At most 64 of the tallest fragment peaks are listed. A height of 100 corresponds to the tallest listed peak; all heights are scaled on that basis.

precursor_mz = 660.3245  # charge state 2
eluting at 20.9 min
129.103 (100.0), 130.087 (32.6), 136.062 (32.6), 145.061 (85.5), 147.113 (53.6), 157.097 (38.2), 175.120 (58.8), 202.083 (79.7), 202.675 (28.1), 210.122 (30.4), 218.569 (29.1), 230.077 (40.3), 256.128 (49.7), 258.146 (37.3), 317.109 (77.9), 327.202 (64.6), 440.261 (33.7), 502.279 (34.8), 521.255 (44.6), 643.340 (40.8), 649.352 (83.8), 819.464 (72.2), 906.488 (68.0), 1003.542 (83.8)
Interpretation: SGGDPSAVKSASEK
ID confidence: 99%
Competing matches: none
Molecular formula: C53H90N16O23
Precursor error: -1.5 ppm
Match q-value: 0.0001
Neutral mass: 1318.634 Da
Residues whose order the peaks leave open: S1-G2, A7-V8, S10-E13
Labelled peaks:
  129.103 y1-H2O
  130.087 y1-NH3
  145.061 b2
  147.113 y1
  202.083 b3
  230.077 int. GGD
  256.128 int. PSA
  258.146 y2-H2O
  317.109 b4
  502.279 y10++
  521.255 y5
  649.352 y6
  819.464 y8
  906.488 y9
  1003.542 y10

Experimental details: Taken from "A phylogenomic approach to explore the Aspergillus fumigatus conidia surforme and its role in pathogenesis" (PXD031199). Experimental condition: material: conidial surface peptides (trypsin shaving); medium: potato dextrose agar. Protease used: trypsin. Spectrometer: Q Exactive HF.